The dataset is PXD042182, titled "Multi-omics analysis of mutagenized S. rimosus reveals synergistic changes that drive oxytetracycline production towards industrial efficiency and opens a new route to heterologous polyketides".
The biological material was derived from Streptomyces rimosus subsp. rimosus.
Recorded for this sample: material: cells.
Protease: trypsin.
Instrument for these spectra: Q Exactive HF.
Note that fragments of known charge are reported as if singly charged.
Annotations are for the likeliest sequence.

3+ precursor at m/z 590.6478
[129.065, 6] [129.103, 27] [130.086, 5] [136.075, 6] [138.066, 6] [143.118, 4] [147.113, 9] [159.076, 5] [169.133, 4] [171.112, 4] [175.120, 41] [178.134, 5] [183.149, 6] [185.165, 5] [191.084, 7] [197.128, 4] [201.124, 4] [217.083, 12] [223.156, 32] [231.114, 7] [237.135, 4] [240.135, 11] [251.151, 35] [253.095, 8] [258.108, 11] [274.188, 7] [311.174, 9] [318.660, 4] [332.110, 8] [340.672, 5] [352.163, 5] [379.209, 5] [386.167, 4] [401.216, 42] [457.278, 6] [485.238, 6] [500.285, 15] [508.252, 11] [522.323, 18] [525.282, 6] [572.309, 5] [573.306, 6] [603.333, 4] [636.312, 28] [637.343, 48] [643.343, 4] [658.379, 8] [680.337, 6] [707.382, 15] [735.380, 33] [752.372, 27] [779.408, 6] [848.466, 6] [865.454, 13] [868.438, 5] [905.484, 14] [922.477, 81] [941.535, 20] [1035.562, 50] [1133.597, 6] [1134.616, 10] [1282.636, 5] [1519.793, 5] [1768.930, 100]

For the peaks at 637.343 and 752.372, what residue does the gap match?
Difference 115.029, in line with aspartate (D) (residue mass 115.027).

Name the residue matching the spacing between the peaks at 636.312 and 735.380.
That is a gap of 99.068, so it matches valine (V) (residue mass 99.068).

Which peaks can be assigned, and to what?
  175.120 y1 +R
  401.216 y3 +PE
  500.285 y4 +V
  637.343 y5 +H
  752.372 y6 +D
  865.454 y7 +I
  922.477 y8 +G
  1035.562 y9 +I
  1519.793 y14
  251.151 b2 +HL
  379.209 b4 +GA
  508.252 b5 +E
  636.312 b6 +Q
  318.660 b6++
  735.380 b7 +V
  848.466 b8 +I
  905.484 b9 +G
  1133.597 b11 +ID
  223.156 a2
  707.382 a7
  129.065 int. GA
  143.118 int. LG-CO
  169.133 int. VP-CO
  171.112 int. LG
  197.128 int. VP
  237.135 int. HV
  253.095 int. DH
  258.108 int. EQ
  352.163 int. DHV
  386.167 int. GAEQ

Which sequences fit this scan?
HLGAEQVIGIDHVPER
How sure: high, 99%

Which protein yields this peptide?
Formaldehyde dismutase (fdm1, A0ABY3YVS7), residues 200 to 215.

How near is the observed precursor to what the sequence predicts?
From the calculated m/z, 590.6480, an error of -0.3 ppm follows.